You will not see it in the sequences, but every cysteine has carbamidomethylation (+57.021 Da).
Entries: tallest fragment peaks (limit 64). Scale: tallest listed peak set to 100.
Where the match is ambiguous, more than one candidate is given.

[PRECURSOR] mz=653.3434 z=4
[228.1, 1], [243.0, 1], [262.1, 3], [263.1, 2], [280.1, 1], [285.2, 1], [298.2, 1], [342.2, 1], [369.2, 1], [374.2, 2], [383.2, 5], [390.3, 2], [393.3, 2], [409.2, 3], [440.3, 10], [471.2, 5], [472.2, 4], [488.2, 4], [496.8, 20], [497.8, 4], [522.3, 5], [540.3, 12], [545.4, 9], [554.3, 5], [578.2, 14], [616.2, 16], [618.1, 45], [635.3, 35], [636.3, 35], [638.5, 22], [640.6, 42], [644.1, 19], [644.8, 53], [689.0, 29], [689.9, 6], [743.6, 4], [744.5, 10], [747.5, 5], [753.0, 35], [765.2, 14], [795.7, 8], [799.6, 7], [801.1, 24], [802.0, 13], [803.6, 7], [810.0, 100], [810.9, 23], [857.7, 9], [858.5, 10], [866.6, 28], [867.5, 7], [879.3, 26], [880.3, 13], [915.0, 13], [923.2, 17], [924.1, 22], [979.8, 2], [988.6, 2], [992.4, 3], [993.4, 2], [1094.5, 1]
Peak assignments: 810.0 is y14++ | 618.1 is b5 or y5 | 753.0 is y13++ | 689.0 is y12++ | 866.6 is y15++ | 879.3 is b7 | 638.5 is y11++ | 496.8 is b8++ | 923.2 is y16++ or b16-H2O++ | 616.2 is y16+++ | 765.2 is b6 | 578.2 is y15+++ | 880.3 is b7 M+1 | 540.3 is y14+++ | 440.3 is b7++ | 471.2 is b4 | 383.2 is b6++ | 747.5 is y6 | 992.4 is b8
Leading candidate: HFGEFFNLNQTVQSTIEDIK(+8.01)VK(+8.01) (confidence 99%)
Modifications: a heavy SILAC label on K20 and a heavy SILAC label on K22
Theoretical neutral mass: 2609.3461 Da
Precursor error: -0.6 ppm
Matched intensity: 51%
Bond coverage: 8 of 21
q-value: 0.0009
Protein match: Interferon-induced GTP-binding protein Mx2 (MX2, P20592)
Observed mass: 2609.344 Da
Residues the ladder does not order: H1-E4, V12-I16, E17-K22

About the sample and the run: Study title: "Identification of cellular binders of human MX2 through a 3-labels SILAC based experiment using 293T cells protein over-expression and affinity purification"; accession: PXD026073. The material is from Homo sapiens. The study searches for cellular proteins that bind the interferon-induced antiviral protein MX2 in human 293T cells. Tagged MX2, MX1, the MX2 R11-13A mutant, GFP or GFP fused to the MX2 amino-terminal domain, or empty vector were over-expressed in cells labelled by 3-plex SILAC, affinity purified, pooled and compared by binding protein ratios. Sample conditions: strain: 293T; material: cell lysate; extract: streptavidin affinity purification. Cleaved with trypsin. The measurements were made on LTQ Orbitrap Velos. The fragment scans are low resolution (about ±0.5 m/z).